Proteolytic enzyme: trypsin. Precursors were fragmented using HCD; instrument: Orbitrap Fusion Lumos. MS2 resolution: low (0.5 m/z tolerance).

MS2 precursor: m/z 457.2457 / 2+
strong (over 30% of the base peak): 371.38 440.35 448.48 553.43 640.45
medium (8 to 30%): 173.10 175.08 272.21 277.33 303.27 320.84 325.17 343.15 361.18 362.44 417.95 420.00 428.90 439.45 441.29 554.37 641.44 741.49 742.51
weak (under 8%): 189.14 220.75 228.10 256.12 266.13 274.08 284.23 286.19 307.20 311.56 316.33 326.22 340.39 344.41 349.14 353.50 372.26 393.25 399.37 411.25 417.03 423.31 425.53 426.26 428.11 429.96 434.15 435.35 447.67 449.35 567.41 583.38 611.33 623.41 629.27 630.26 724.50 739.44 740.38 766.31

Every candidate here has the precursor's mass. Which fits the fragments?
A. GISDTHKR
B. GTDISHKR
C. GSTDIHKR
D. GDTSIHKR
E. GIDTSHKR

D

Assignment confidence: 99%
Explained peaks: {"b2": 173.10, "y1": 175.08, "b3-H2O": 256.12, "b3": 274.08, "y4++": 277.33, "y2-NH3": 286.19, "y2": 303.27, "y5++": 320.84, "b4-H2O": 343.15, "b4": 361.18, "y6-H2O++": 362.44, "y6++": 371.38, "y3-NH3": 423.31, "y7++": 428.90, "y3": 440.35, "y3 isotope": 441.29, "prec-H2O++": 448.48, "y4": 553.43, "y4 isotope": 554.37, "a6": 583.38, "b6": 611.33, "y5-NH3": 623.41, "y5": 640.45, "y5 isotope": 641.44, "y6-NH3": 724.50, "b7": 739.44, "b7 isotope": 740.38, "y6": 741.49, "y6 isotope": 742.51}